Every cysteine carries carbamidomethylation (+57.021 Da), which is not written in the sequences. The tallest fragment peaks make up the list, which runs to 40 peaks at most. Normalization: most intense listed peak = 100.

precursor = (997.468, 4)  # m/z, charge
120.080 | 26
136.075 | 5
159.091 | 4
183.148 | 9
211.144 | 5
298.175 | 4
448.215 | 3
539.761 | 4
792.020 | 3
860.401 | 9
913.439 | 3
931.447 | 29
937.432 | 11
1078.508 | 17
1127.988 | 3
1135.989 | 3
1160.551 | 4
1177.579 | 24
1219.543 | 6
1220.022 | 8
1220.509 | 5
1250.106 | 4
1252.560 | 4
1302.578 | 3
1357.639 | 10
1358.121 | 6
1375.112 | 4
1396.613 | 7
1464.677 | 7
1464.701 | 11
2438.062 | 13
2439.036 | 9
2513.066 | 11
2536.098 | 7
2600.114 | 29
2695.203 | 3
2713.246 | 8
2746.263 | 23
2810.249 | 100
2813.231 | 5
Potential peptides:
1) IGYNPDTVAFVPISGWNGDNM(+31.99)LEPSANM(+15.99)PWFKGWK 0.20
2) IGYNPDTVAFVPISGW(+31.99)NGDNMLEPSANM(+15.99)PWFKGWK 0.15
3) anything else 0.65
Precursor neutral mass: 3985.843 Da
Peak annotations, assuming the first:
  120.08 F immonium
  136.08 Y immonium
  159.09 W immonium
  183.15 internal PI-CO
  211.14 internal PI
  298.18 internal PIS
  448.22 b4
  539.76 y8-NH3^2
  860.40 b8
  913.44 b9-H2O
  931.45 b9
  1078.51 b10
  1160.55 b11-NH3
  1177.58 b11
  1220.02 y20-NH3^2
  1396.61 y24-H2O^2
  1464.70 y12
  2438.06 y20-H2O
  2439.04 y20-NH3
  2513.07 y21
  2600.11 y22
  2695.20 y23-H2O
  2746.26 y24-CH4SO
  2810.25 y24

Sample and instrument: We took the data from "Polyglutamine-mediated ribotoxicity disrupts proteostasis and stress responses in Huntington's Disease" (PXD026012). The study covers Homo sapiens and Mus musculus. Experimental condition: method: HCD, Orbitrap MS/MS peak list (MaxQuant). Digestion protease: trypsin. Fragment m/z values are singly charged equivalents where a charge could be assigned, and as recorded otherwise.